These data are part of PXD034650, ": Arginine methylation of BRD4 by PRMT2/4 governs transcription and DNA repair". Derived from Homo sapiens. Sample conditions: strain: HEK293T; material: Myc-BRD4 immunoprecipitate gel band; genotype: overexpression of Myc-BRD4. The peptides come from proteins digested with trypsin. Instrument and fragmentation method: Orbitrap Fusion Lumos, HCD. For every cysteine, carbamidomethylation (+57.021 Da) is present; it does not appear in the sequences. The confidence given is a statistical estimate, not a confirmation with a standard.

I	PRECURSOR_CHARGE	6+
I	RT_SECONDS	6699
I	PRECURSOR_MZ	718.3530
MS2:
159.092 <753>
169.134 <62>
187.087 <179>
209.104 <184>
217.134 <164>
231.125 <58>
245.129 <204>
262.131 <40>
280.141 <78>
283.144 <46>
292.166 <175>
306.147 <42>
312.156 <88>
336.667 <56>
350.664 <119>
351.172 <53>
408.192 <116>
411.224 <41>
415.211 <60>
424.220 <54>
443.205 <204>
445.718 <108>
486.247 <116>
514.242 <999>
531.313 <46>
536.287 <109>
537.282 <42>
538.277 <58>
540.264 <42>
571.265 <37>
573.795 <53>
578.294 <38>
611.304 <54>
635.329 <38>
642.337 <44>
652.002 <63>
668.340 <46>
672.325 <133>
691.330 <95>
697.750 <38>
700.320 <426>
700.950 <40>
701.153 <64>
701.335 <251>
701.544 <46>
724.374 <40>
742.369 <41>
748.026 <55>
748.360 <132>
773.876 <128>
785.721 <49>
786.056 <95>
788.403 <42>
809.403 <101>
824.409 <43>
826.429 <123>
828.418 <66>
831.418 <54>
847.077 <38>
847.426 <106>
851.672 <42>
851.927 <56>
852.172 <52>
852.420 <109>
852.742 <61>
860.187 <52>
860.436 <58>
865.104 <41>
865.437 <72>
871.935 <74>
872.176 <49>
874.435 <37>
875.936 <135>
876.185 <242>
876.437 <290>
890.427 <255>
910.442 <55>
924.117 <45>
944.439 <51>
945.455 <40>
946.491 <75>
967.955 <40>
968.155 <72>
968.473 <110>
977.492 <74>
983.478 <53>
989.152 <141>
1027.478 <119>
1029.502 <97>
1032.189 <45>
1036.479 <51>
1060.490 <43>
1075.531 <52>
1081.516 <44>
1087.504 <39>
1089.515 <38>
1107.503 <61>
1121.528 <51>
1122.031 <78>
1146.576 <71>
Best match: no confident match
Observed mass: 4304.074 Da